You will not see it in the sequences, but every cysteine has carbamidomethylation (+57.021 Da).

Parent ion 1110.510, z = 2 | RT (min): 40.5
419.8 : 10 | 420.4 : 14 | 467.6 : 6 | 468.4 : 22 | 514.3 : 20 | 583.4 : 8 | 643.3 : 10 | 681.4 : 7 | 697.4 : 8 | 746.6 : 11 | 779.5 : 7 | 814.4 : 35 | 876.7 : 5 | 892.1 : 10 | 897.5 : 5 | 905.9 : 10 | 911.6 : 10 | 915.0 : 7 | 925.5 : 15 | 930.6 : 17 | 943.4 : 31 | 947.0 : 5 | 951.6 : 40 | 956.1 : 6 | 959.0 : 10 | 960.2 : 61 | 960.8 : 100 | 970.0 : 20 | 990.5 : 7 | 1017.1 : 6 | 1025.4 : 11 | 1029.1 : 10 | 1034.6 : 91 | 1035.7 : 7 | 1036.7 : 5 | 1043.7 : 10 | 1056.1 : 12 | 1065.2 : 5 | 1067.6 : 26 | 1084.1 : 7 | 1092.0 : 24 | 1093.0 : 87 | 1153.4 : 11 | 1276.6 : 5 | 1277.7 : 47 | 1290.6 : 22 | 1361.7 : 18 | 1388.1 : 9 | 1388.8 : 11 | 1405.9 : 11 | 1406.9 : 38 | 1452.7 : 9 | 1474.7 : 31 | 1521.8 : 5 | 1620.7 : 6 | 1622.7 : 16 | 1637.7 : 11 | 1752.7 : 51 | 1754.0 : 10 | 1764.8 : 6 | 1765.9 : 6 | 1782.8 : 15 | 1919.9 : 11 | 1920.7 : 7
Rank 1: YHHCTDEPLHAIYDSVEK(+6.02) (0.99)
Mods: a heavy SILAC label on K18
Chemical formula: C91[13C]6H140N26O32S
Intensity explained: 61%
Bond coverage: 14 of 17
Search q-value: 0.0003
Neutral mass: 2219.005 Da
Residues the ladder does not order: C4-T5, P8-L9, S15-V16
Assigned peaks: y4 468.4; y5 583.4; y6 746.6; b6 814.4; y15^2+ 892.1; b7-H2O 925.5; y8 930.6; b7 943.4; y16-H2O^2+ 951.6; y16^2+ 960.8; b16^2+ 970.0; y17^2+ 1029.1; b17^2+ 1034.6; y9 1067.6; b9 1153.4; y11 1277.7; b10 1290.6; b11 1361.7; y12-H2O 1388.8; y12 1406.9; b12 1474.7; y13 1521.8; b13-NH3 1620.7; b13 1637.7; b14 1752.7; y15-H2O 1764.8; y15 1782.8; y16 1919.9

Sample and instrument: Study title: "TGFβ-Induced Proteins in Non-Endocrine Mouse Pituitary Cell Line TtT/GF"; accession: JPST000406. Material from Mus musculus was analysed. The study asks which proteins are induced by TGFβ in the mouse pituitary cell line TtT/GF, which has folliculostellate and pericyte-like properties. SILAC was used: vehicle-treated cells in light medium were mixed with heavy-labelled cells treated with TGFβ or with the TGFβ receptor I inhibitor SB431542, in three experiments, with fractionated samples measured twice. Proteolytic enzyme: trypsin. What were the spectra measured on? LTQ Orbitrap. Fragment masses are of low resolution, good to about 0.5 m/z.